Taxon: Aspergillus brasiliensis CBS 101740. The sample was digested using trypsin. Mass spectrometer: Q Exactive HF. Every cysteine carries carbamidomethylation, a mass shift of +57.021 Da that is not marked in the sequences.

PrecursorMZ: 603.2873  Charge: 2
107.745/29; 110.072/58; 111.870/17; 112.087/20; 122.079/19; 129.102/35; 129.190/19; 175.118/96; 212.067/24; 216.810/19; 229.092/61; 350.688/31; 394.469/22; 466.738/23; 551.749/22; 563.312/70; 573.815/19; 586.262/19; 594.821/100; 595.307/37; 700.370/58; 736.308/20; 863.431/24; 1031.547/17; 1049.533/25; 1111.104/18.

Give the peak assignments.
175.118 y(1)
563.312 y(5)
229.092 b(2)
110.072 immonium H
700.370 y(6)
350.688 y(6) 2+
212.067 b(2)-NH3
863.431 y(7)
112.087 immonium R-NH3

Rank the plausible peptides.
NNNYHSTSLR
Estimated confidence: confident

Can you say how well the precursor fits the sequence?
Expected m/z 603.2865; deviation +1.3 ppm.

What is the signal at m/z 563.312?
The peak at m/z 563.312 is y(5): the last 5 residues (STSLR), charge 1+.

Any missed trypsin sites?
No missed sites.